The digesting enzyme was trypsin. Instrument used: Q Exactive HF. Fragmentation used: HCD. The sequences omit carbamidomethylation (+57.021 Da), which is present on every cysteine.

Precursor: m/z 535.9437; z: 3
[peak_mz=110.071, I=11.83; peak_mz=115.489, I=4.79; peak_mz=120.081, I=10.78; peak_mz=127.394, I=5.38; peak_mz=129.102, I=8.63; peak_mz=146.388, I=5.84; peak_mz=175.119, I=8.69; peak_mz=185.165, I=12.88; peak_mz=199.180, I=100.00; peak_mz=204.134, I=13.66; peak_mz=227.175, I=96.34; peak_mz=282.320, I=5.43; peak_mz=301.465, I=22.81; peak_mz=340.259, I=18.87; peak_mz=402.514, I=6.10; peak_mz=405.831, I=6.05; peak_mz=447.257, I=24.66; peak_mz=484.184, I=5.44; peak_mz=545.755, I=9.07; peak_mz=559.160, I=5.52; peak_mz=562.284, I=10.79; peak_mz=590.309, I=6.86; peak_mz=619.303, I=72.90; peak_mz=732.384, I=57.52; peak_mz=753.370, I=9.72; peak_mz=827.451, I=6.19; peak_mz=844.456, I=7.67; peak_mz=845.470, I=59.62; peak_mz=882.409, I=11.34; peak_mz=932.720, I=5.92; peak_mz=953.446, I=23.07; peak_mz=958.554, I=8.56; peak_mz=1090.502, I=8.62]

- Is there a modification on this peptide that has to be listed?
  No reportable modification.

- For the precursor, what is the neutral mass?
  Applying (m/z − 1.00728) × 3 yields 1604.809 Da.

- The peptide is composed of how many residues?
  A total of 14 residues.

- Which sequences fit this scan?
  LVGVFHAEYGMLNR - 99%

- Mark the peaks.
  110.071: imm. H, 120.081: imm. F, 175.119: y1, 185.165: a2, 545.755: y9++, 590.309: y5, 619.303: y10++, 753.370: y6, 882.409: y7, 953.446: y8, 1090.502: y9

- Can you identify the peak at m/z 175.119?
  You are looking at y1 at m/z 175.119, which corresponds to the last residue (R), charge 1+.

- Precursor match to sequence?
  Calculated m/z: 535.9451; error: -2.5 ppm.

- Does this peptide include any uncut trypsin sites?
  No missed cleavages.